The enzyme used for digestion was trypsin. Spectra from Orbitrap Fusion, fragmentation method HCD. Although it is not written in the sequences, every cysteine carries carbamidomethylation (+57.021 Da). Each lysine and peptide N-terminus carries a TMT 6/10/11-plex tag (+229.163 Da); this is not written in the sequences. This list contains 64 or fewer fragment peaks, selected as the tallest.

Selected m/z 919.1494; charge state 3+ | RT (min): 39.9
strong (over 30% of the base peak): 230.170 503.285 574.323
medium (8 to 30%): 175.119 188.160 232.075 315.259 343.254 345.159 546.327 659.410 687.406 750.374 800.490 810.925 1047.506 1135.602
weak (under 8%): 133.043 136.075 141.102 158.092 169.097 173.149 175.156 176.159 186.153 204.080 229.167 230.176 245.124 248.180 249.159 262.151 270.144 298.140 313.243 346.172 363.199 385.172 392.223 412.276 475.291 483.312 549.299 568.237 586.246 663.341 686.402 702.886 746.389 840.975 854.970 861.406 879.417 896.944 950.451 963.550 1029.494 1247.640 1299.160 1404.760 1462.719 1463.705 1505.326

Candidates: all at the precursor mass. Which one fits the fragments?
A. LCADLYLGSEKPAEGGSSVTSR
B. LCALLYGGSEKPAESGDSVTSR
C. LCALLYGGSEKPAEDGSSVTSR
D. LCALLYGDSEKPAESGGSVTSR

Answer: D, LCALLYGDSEKPAESGGSVTSR.

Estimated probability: 0.99
Annotated peaks:
133.043,imm(C(cam))
136.075,imm(Y)
141.102,PA-CO internal
158.092,y1-NH3
169.097,PA internal
175.119,y1
204.080,CA-CO internal
230.170,intact tag
232.075,CA internal
245.124,y2-NH3
262.151,y2
298.140,PAE internal
315.259,a1
343.254,b1
345.159,CAL internal
346.172,y3-NH3
363.199,y3
385.172,PAES internal
475.291,a2
503.285,b2
546.327,a3
549.299,y5
574.323,b3
659.410,a4
663.341,y7
687.406,b4
702.886,y12++
750.374,y8
800.490,b5
810.925,y14++
854.970,b11++
861.406,y9-H2O
879.417,y9
896.944,y16++
950.451,y10
963.550,b6
1029.494,y11-H2O
1047.506,y11
1135.602,b8
1247.640,b20++
1404.760,y12